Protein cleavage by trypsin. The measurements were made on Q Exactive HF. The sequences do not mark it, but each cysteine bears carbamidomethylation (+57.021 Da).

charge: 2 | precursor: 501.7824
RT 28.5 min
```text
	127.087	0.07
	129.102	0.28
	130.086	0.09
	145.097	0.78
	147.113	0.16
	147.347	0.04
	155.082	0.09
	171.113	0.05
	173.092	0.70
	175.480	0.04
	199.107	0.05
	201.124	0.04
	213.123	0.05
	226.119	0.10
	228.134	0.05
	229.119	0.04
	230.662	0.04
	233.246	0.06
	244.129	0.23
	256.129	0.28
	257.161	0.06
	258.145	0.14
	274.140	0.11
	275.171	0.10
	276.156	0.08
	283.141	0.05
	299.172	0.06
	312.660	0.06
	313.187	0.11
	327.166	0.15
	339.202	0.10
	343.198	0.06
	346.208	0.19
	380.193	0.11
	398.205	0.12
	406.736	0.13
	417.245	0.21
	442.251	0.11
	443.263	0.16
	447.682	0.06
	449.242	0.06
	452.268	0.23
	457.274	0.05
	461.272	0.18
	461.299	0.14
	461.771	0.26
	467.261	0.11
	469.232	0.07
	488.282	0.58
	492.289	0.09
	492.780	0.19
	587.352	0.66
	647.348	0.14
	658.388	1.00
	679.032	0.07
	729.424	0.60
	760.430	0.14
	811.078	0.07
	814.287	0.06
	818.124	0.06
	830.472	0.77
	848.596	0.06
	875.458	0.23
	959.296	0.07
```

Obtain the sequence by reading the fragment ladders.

Precursor neutral mass is 1001.550 Da (m/z 501.7824, charge state 2+).

The y series is read from the C-terminus and starts from water plus a proton (19.018):
y1 147.113: +128.095 = K
y2 275.171: +128.058 = Q
y3 346.208: +71.037 = A
y4 417.245: +71.037 = A
y5 488.282: +71.037 = A
y6 587.352: +99.070 = V
y7 658.388: +71.036 = A
y8 729.424: +71.036 = A
y9 830.472: +101.048 = T
The last y ion falls 172.09 short of MH+, which corresponds to a gap that fits A + T (order open)

Here is the b series, read from the N-terminus and starting from a proton (1.007):
b2 173.092: +172.085 = a gap that fits A + T (order open)
b3 274.140: +101.048 = T

From these steps alone: [172.085]TAAVAAAQK.

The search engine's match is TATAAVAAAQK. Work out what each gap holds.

- TA: calculated 172.085, observed 172.085
Whole peptide: calculated 1001.551 Da, measured 1001.550.

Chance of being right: 99%
Labelled peaks: [(147.113, "y1"), (275.171, "y2"), (346.208, "y3"), (417.245, "y4"), (488.282, "y5"), (587.352, "y6"), (658.388, "y7"), (729.424, "y8"), (830.472, "y9"), (173.092, "b2"), (274.140, "b3"), (129.102, "y1-H2O"), (130.086, "y1-NH3"), (257.161, "y2-H2O"), (258.145, "y2-NH3"), (406.736, "y9-H2O++"), (442.251, "y10-H2O++"), (155.082, "b2-H2O"), (256.129, "b3-H2O"), (327.166, "b4-H2O"), (398.205, "b5-H2O"), (145.097, "a2"), (492.780, "p-H2O++"), (171.113, "internal-AV"), (226.119, "internal-ATA-H2O"), (244.129, "internal-ATA"), (313.187, "internal-AAVA"), (343.198, "internal-TAAV")]